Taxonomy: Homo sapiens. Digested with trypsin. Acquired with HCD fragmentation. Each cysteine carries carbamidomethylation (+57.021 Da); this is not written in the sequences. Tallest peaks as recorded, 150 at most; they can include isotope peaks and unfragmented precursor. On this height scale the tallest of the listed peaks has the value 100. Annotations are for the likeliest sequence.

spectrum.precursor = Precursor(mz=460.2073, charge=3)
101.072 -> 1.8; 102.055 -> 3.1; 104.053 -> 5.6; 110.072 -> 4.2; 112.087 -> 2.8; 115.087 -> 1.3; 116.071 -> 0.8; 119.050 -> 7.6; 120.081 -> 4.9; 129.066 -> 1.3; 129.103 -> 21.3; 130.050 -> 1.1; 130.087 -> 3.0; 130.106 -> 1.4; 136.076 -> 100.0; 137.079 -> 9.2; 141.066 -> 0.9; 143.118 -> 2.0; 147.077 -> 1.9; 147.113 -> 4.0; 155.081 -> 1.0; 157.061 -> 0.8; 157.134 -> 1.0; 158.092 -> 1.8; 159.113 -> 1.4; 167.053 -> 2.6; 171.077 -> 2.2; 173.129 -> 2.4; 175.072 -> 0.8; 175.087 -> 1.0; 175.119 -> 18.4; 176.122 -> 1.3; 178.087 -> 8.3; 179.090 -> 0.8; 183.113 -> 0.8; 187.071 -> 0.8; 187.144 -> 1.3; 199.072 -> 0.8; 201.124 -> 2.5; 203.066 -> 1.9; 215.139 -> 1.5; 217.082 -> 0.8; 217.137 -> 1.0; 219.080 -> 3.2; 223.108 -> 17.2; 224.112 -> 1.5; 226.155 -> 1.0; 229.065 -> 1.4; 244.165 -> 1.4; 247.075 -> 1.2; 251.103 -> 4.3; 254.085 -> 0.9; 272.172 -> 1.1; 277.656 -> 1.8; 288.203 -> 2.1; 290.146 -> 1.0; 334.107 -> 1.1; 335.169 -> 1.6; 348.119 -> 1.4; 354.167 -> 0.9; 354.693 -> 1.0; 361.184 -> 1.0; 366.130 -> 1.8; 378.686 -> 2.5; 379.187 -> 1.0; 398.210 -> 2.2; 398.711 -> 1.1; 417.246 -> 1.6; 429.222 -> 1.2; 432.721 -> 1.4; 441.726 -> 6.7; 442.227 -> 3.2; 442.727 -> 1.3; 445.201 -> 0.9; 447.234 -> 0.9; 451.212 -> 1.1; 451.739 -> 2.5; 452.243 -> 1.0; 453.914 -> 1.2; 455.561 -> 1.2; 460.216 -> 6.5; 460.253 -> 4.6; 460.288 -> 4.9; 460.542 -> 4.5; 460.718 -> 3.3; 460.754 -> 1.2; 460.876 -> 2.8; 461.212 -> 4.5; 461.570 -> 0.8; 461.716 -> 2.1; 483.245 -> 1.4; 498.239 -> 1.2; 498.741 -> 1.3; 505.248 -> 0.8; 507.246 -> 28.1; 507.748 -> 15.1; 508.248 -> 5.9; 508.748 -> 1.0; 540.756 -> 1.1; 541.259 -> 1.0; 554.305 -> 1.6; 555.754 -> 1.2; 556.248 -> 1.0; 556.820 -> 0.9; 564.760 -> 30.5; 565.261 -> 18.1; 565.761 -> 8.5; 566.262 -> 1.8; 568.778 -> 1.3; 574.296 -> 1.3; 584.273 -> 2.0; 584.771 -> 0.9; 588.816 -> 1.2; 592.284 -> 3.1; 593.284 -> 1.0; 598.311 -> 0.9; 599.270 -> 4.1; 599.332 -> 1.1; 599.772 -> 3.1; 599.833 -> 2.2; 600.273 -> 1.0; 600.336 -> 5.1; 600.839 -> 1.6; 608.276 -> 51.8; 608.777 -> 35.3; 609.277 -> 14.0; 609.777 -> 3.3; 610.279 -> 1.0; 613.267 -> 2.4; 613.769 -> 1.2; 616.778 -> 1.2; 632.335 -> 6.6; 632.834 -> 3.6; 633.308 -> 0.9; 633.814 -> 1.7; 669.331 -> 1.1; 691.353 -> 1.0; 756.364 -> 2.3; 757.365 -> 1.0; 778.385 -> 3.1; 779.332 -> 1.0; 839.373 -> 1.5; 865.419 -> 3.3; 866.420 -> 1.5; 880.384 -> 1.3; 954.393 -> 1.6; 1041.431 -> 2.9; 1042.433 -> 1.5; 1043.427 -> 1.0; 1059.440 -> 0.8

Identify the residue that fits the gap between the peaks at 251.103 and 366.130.
The gap comes to 115.027. The residue that fits is aspartate (D), residue mass 115.027.

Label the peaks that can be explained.
| m/z | ion |
|---|---|
| 175.119 | y1 +R |
| 290.146 | y2 +D |
| 354.693 | y5^2 +VYR |
| 398.210 | y6^2 +S |
| 441.726 | y7^2 +S |
| 507.246 | y8^2 +M |
| 564.760 | y9^2 +D |
| 608.276 | y10^2 +S |
| 251.103 | b2 +YS |
| 366.130 | b3 +D |
| 158.092 | y1-NH3 |
| 429.222 | y3-NH3 |
| 592.284 | y4-NH3 |
| 691.353 | y5-NH3 |
| 778.385 | y6-NH3 |
| 865.419 | y7-NH3 |
| 432.721 | y7-H2O^2 |
| 498.239 | y8-H2O^2 |
| 555.754 | y9-H2O^2 |
| 556.248 | y9-NH3^2 |
| 599.270 | y10-H2O^2 |
| 348.119 | b3-H2O |
| 223.108 | a2 |
| 147.077 | int. SS-CO |
| 157.061 | int. SS-H2O |
| 175.072 | int. SS |
| 203.066 | int. SD |
| 219.080 | int. MS |
| 247.075 | int. DM |
| 334.107 | int. SDM |
| 104.053 | Imm-M |
| 112.087 | Imm-R-NH3 |
| 136.076 | Imm-Y |
| 137.079 | Imm-Y isotope |
| 176.122 | y1 isotope |
| 224.112 | a2 isotope |
| 398.711 | y6^2 isotope |
| 442.227 | y7^2 isotope |
| 442.727 | y7^2 2nd isotope |
| 498.741 | y8-H2O^2 isotope |
| 507.748 | y8^2 isotope |
| 508.248 | y8^2 2nd isotope |
| 508.748 | y8^2 3rd isotope |
| 565.261 | y9^2 isotope |
| 565.761 | y9^2 2nd isotope |
| 566.262 | y9^2 3rd isotope |
| 593.284 | y4-NH3 isotope |
| 599.772 | y10-H2O^2 isotope |
| 600.273 | y10-H2O^2 2nd isotope |
| 608.777 | y10^2 isotope |
| 609.277 | y10^2 2nd isotope |
| 609.777 | y10^2 3rd isotope |
| 866.420 | y7-NH3 isotope |

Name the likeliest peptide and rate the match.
{"YSDMSSVYRDR": "99%"}

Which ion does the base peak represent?
The identity of the m/z 136.076 peak is Imm-Y: the immonium ion of tyrosine.

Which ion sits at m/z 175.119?
The peak at m/z 175.119 is the ion y1, which here means the last residue (R), charge 1+.

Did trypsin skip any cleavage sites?
No cut occurred after R9, so the count is 1.

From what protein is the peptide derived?
BMP-2-inducible protein kinase (BMP2K, Q9NSY1), residues 813 to 823.